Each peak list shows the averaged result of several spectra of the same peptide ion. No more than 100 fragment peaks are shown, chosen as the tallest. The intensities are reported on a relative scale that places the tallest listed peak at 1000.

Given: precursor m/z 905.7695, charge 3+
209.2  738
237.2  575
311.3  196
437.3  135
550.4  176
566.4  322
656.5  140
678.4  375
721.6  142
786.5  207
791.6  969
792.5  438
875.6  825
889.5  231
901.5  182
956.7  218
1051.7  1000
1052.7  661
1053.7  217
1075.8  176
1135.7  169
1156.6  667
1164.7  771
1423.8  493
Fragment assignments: y5 (678.4) | y8 +FIL (1051.7) | y9 +L (1164.7) | y11 +C(+57.02)V (1423.8) | y18(2+) (1075.8) | b2 +HV (237.2) | b4 +LS (437.3) | b5 +E (566.4) | b7 +YG (786.5) | y16-18(2+) (956.7) | a2 (209.2) | y6 or y13(2+) (791.6) | y8+i (1052.7)
Likeliest peptide: HVLSEYGNM(+15.99)SSAC(+57.02)VLFILDEMRK
Match confidence: highly likely
Calculated monoisotopic mass: 2714.2866 Da | Intensity explained: 66% | Order not shown by the fragments: H1-V2, L3-S4, Y6-G7, N8-A12, C13-V14, F16-L18, D19-K23

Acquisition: organism=Zea mays. Fragment ions were generated by HCD. Fragment tolerance: 0.5 m/z.